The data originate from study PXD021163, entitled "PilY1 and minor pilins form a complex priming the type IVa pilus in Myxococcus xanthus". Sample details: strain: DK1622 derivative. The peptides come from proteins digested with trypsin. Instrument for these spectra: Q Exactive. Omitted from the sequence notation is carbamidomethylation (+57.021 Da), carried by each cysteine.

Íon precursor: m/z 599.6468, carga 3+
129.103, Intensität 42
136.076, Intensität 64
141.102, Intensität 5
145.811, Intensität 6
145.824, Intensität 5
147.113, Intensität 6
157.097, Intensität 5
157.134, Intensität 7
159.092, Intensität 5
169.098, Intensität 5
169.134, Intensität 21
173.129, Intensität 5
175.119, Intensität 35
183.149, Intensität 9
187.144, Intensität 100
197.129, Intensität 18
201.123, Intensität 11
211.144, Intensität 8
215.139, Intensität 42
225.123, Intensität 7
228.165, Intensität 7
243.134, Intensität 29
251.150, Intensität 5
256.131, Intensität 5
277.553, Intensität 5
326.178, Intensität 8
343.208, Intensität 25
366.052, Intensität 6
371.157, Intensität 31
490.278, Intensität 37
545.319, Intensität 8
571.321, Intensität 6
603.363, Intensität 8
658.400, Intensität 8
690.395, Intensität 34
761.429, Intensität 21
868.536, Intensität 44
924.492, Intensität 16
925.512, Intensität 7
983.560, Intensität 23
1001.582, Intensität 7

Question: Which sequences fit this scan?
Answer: ELFPASDIYASLFPAR
Posterior probability: 99%

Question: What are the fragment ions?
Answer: 136.08 immonium Y | 141.10 int. PA-CO | 169.10 int. PA | 173.13 int. SL-CO | 175.12 y1 | 201.12 int. SL | 215.14 a2 | 225.12 b2-H2O | 243.13 b2 | 256.13 int. PAS | 326.18 y3-NH3 | 343.21 y3 | 371.16 int. PASD | 490.28 y4 | 603.36 y5 | 690.40 y6 | 761.43 y7 | 924.49 y8